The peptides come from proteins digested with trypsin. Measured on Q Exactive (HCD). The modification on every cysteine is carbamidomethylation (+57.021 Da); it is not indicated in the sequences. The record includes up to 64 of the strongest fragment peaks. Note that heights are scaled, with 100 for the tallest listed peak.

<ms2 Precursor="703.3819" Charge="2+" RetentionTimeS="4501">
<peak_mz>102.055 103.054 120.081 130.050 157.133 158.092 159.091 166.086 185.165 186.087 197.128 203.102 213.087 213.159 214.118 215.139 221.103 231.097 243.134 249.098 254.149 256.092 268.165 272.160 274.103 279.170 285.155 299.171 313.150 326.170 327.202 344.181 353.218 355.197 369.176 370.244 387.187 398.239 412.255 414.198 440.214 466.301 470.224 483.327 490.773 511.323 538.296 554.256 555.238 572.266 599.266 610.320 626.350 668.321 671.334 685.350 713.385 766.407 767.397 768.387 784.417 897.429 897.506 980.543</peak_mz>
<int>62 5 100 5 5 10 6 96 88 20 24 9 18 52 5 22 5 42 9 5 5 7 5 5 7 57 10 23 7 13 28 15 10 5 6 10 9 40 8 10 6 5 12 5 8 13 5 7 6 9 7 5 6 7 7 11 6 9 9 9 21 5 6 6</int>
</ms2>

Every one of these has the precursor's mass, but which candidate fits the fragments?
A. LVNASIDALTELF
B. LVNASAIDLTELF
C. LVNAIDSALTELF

Which one? C, LVNAIDSALTELF.

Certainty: 0.99
Assignments: immonium E (102.055) | immonium F (120.081) | int. NA-CO (158.092) | y1 (166.086) | a2 (185.165) | int. NA (186.087) | int. LT-H2O (197.128) | int. TE-CO (203.102) | int. TE-H2O (213.087) | b2 (213.159) | int. VN (214.118) | int. LT (215.139) | int. TE (231.097) | int. EL (243.134) | int. SAL-H2O (254.149) | int. DSA-H2O (256.092) | int. SAL (272.160) | int. DSA (274.103) | y2 (279.170) | int. VNA (285.155) | int. NAI (299.171) | int. LTE-H2O (326.170) | b3 (327.202) | int. LTE (344.181) | a4 (370.244) | int. AIDS (387.187) | b4 (398.239) | int. NAID (414.198) | a5 (483.327) | b5 (511.323) | b6 (626.350) | b7 (713.385) | b8-H2O (766.407) | b8-NH3 (767.397) | b8 (784.417) | b9 (897.506) | b10-H2O (980.543)